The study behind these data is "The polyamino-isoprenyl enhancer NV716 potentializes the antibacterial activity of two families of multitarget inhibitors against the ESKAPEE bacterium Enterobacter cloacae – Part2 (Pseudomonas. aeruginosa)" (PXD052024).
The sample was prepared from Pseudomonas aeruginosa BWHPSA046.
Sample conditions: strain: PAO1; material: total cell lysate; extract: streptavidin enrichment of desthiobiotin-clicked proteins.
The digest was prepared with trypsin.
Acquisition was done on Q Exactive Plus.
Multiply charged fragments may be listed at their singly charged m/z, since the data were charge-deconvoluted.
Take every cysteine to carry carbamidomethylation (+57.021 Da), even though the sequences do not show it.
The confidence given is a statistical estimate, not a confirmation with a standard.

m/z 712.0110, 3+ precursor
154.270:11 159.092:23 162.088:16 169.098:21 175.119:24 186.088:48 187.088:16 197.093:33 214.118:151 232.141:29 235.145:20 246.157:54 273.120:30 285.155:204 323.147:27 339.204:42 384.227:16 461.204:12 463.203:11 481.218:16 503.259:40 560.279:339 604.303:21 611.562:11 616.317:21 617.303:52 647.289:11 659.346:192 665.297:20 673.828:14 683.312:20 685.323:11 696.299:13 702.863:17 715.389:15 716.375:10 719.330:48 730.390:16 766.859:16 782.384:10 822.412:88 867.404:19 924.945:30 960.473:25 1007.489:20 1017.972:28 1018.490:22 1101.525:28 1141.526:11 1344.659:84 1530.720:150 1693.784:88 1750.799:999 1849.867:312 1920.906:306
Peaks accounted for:
| m/z | ion |
|---|---|
| 175.119 | y1 |
| 197.093 | b2-NH3 |
| 214.118 | b2 |
| 232.141 | y2 |
| 285.155 | b3 |
| 384.227 | b4 |
| 604.303 | b6 |
| 924.945 | y18++ |
| 960.473 | y19++ |
Proposed peptide: VNAVGYGESRPVADNATAEGR via the M+1 peak [40%] or IGNVIQSNAM[Oxidation]SNNGM[Oxidation]PIWR [20%]
More than one sequence is compatible with the scan.
Observed mass: 2133.011 Da (M+1 peak)